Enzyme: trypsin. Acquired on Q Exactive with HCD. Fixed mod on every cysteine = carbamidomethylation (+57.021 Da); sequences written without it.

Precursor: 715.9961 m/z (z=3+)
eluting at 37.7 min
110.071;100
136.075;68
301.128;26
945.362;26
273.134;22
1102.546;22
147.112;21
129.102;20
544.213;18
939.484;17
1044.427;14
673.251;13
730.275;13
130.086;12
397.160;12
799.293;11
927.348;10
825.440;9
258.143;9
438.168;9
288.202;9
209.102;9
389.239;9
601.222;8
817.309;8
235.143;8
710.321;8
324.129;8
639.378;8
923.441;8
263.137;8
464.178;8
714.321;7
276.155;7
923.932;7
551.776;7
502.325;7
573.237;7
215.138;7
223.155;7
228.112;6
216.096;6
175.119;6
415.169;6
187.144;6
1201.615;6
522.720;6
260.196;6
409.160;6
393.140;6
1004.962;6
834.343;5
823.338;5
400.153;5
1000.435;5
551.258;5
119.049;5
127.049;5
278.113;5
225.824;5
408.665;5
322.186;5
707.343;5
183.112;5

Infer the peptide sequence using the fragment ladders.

Precursor record: m/z 715.9961 | charge 3+ | neutral mass 2144.966 Da.

Starting from water plus a proton (19.018), the y series reads from the C-terminus:
y1 147.112: +128.094 = K
y2 276.155: +129.043 = E
y3 389.239: +113.084 = L/I
y4 502.325: +113.086 = L/I
y5 639.378: +137.053 = H
y? 825.440: +186.062 = a gap that may be W, or A + D, or E + G (this step gives no order)
y? 939.484: +114.044 = N
y? 1102.546: +163.062 = Y
y? 1201.615: +99.069 = V
Step from the final y ion to the whole peptide (MH+): 944.36 = a gap, left open

For the b series, read from the N-terminus and start from a proton (1.007):
b2 301.128: +300.121 = a gap that may be H + Y, or N + W (this step gives no order)
b3 415.169: +114.041 = N
b4 544.213: +129.044 = E
b5 673.251: +129.038 = E
b6 730.275: +57.024 = G
b7 817.309: +87.034 = S
b8 945.362: +128.053 = Q
b9 1044.427: +99.065 = V

That gives (300.121 Da)NEEGSQVYN(186.062 Da)HLLEK; these steps do not settle the rest. Read L as L or I.

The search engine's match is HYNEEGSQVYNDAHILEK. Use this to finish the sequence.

HY weighs 300.122, for the gap of 300.121.
DA weighs 186.064, for the gap of 186.062.
The whole peptide comes to 2144.976 Da, against 2144.966 measured.

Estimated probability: 99%
Fragment assignments: 110.071 imm(H) | 129.102 y1-H2O | 130.086 y1-NH3 | 136.075 imm(Y) | 147.112 y1 | 209.102 AH internal | 216.096 SQ internal | 235.143 VY-CO internal | 258.143 y2-H2O | 263.137 VY internal | 273.134 a2 | 276.155 y2 | 278.113 YN internal | 301.128 b2 | 322.186 AHI internal | 324.129 DAH internal | 389.239 y3 | 393.140 YND internal | 397.160 b3-H2O | 400.153 b7-H2O++ | 409.160 b7++ | 415.169 b3 | 438.168 NDAH internal | 464.178 b8-H2O++ | 502.325 y4 | 522.720 b9++ | 544.213 b4 | 551.776 y9++ | 639.378 y5 | 673.251 b5 | 710.321 precursor-NH3+++ | 730.275 b6 | 799.293 b7-H2O | 817.309 b7 | 825.440 y7 | 927.348 b8-H2O | 939.484 y8 | 945.362 b8 | 1000.435 b17++ | 1004.962 y17++ | 1044.427 b9 | 1102.546 y9 | 1201.615 y10